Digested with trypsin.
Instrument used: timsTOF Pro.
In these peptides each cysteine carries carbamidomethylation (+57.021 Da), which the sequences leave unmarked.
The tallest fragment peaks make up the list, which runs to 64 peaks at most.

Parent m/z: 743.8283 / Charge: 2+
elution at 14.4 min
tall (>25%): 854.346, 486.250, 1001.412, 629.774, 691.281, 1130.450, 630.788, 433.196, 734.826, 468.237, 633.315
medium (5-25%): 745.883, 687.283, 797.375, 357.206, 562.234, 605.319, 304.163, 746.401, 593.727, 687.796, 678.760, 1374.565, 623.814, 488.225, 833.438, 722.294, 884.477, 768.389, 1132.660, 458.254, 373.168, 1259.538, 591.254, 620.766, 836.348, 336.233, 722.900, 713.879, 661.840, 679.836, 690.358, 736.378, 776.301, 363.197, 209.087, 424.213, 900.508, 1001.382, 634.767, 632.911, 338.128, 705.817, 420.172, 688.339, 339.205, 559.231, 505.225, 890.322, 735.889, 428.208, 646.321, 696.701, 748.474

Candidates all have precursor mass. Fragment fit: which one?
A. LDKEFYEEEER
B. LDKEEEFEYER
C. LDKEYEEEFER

A - LDKEFYEEEER.

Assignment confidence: 99%
Annotation: y2 at 304.163 | b3-H2O at 339.205 | b3 at 357.206 | internal-DKE at 373.168 | y3 at 433.196 | a4 at 458.254 | b4-H2O at 468.237 | b4 at 486.250 | y4 at 562.234 | a5 at 605.319 | y9-H2O^2 at 620.766 | y9^2 at 629.774 | b5 at 633.315 | y10^2 at 687.283 | y5 at 691.281 | parent-H2O^2 at 734.826 | y6 at 854.346 | y7 at 1001.412 | y8 at 1130.450